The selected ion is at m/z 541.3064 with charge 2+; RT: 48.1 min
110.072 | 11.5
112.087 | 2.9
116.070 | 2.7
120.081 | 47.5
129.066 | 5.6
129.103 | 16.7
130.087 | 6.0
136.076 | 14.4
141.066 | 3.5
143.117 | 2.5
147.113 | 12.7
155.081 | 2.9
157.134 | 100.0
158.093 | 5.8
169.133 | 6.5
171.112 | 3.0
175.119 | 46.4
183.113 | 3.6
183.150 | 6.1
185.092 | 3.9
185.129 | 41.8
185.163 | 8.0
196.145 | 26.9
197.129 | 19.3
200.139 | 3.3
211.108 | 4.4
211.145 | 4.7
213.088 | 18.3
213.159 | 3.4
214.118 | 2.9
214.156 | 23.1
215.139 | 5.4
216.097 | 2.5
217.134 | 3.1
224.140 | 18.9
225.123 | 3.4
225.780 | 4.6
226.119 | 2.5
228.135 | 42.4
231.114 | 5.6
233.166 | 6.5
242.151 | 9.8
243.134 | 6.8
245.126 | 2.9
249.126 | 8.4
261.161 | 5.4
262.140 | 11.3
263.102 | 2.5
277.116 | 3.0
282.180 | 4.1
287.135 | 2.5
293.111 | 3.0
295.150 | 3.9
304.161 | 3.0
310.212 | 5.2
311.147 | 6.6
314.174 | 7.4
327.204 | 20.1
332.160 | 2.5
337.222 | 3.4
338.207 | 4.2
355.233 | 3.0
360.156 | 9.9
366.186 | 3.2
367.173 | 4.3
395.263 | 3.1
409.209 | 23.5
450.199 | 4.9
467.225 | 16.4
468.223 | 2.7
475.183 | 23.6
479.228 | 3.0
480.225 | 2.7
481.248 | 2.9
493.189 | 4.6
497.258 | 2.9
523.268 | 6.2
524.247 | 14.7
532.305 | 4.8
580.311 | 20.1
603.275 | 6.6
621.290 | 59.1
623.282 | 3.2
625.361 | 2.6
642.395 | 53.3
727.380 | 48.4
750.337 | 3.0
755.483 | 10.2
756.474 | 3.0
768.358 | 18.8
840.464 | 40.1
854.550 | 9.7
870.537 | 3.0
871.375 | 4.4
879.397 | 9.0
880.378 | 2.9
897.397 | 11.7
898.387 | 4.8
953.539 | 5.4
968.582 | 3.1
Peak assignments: y1 +R at 175.12, y2 +E at 304.16, y3 +Y at 467.23, y4 +L at 580.31, y5 +F at 727.38, y6 +I at 840.46, y7 +L at 953.54, b2 +QL at 242.15, b3 +I at 355.23, y1-NH3 at 158.09, y2-NH3 at 287.14, y3-NH3 at 450.20, b2-H2O at 224.14, b2-NH3 at 225.12, b3-H2O at 337.22, b3-NH3 at 338.21, a2 at 214.16, precursor-H2O(2+) at 532.31, immonium R-NH3 at 112.09, immonium F at 120.08, immonium Y at 136.08
Assignment: QLIFLYER
Conf.: very strong
Other contenders: nothing close
Modified residues: none | Elemental formula: C52H80N12O13 | Calculated mass: 1080.5968 Da | Share of listed intensity explained: 29%
Probably co-isolated: ALEFPDFDK/2 at m/z 541.26, with y1 at 147.11, b2 at 185.13, y2 at 262.14, b3 at 314.17, y3 at 409.21, y5 at 621.29, y6 at 768.36, y7 at 897.40

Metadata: Sample: Triticum aestivum. Sample details: material: protoplasts; genotype: transient expression of TaSGT1-GFP; treatment: bait TaSGT1-GFP; time: 16 h after transfection; extract: immunoprecipitation eluate. Proteins were cut into peptides with trypsin. Fragmentation | HCD.